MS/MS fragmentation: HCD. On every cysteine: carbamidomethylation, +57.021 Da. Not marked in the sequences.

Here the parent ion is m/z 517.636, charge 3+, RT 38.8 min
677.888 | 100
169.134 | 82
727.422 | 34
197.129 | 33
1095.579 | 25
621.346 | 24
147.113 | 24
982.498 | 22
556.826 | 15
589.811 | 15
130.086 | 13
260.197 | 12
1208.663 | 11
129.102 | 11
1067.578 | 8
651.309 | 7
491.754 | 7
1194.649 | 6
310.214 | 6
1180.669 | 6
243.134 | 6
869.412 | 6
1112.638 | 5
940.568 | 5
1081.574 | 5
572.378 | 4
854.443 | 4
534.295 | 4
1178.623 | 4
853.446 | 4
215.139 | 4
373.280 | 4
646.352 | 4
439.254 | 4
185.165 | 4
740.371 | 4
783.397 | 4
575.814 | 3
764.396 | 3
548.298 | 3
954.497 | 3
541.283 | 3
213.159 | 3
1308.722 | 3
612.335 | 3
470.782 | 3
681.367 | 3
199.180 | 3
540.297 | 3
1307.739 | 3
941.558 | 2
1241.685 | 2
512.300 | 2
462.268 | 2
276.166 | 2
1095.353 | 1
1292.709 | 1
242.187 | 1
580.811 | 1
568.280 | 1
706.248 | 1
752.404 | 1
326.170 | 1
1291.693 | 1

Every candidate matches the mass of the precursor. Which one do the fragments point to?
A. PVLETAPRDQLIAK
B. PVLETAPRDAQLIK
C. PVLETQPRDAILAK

Selected: B, PVLETAPRDAQLIK. Per candidate, the matched b and y ions number 14 for A, 20 for B and 11 for C.

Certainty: confident, 99%
Ions assigned: {"y1-H2O": 129.102, "y1-NH3": 130.086, "y1": 147.113, "a2": 169.134, "int. VL-CO": 185.165, "b2": 197.129, "int. VL": 213.159, "int. LE-CO": 215.139, "y2-H2O": 242.187, "int. LE": 243.134, "y2": 260.197, "b3": 310.214, "y3": 373.280, "b4": 439.254, "y8-NH3^2": 462.268, "y8^2": 470.782, "b5": 540.297, "y10^2": 556.826, "int. PRDAQ": 568.280, "y5": 572.378, "b11-H2O^2": 580.811, "b11^2": 589.811, "y11-H2O^2": 612.335, "y11^2": 621.346, "b12^2": 646.352, "y12^2": 677.888, "int. PRDAQL": 681.367, "y13^2": 727.422, "y8": 940.568, "y10": 1112.638, "b11": 1178.623, "y11": 1241.685, "b12": 1291.693}